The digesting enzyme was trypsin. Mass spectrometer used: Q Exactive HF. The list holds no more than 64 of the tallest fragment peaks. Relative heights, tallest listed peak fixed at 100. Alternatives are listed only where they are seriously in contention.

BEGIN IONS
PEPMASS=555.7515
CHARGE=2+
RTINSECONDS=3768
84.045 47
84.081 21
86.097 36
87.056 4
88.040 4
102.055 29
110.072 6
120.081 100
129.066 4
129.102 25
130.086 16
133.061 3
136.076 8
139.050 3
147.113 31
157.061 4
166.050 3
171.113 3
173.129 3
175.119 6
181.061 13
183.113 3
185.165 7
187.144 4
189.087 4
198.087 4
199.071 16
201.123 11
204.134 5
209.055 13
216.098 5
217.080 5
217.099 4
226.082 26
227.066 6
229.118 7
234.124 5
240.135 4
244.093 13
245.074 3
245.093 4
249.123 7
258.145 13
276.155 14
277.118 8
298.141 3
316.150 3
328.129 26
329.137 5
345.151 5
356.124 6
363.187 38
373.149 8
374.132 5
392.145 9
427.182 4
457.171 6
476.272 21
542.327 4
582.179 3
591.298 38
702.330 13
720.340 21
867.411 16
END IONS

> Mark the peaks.
147.113: y1 +K
276.155: y2 +E
363.187: y3 +S
476.272: y4 +L
591.298: y5 +D
720.340: y6 +E
867.411: y7 +F
244.093: b2 +EN
129.102: y1-H2O
130.086: y1-NH3
258.145: y2-H2O
702.330: y6-H2O
226.082: b2-H2O
227.066: b2-NH3
373.149: b3-H2O
374.132: b3-NH3
102.055: a1
216.098: a2
173.129: internal LS-CO
183.113: internal LS-H2O
189.087: internal SE-CO
199.071: internal SE-H2O
201.123: internal LS
217.080: internal SE
229.118: internal DL
249.123: internal FE-CO
277.118: internal FE
298.141: internal DLS-H2O
316.150: internal DLS
392.145: internal FED
84.045: imm. E-H2O
84.081: imm. K-NH3
86.097: imm. L/I
87.056: imm. N
88.040: imm. D
120.081: imm. F

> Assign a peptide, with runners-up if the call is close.
ENFEDLSEK
ID confidence: 0.99

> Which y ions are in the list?
y1, y2, y3, y4, y5, y6 and y7.

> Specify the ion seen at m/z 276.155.
The identity of the m/z 276.155 peak is y2: the last 2 residues (EK), charge 1+.

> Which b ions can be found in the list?
b2.

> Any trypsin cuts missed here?
It has none.